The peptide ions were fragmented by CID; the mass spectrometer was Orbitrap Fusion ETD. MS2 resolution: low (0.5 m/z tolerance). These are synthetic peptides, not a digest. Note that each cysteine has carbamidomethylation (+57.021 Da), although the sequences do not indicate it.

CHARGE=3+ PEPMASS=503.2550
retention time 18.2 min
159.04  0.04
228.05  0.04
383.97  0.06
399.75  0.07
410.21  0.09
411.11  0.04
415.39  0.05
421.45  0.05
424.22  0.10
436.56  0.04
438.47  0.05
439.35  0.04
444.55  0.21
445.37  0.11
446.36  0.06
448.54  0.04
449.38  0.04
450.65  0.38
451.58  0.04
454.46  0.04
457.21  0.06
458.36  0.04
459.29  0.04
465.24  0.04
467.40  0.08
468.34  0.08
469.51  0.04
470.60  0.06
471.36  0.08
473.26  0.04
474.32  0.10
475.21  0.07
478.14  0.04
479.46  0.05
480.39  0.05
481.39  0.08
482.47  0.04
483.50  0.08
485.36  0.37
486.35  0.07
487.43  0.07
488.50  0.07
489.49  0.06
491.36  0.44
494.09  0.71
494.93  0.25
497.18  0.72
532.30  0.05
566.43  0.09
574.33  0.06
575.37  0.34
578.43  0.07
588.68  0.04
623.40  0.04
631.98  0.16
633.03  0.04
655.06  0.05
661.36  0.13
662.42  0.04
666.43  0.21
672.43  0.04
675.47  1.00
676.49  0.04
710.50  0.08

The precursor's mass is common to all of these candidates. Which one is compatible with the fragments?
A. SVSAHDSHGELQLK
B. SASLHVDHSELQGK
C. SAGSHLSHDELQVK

B

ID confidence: 0.99
Peak labels:
* 675.47 = y12(2+)
* 450.65 = y12(3+)
* 575.37 = y10(2+)
* 666.43 = y12-H2O(2+)
* 631.98 = y11(2+)
* 661.36 = y6
* 424.22 = b8(2+)
* 474.32 = y13(3+)
* 566.43 = y10-H2O(2+)
* 710.50 = b7
* 574.33 = y5
* 662.42 = y6 isotope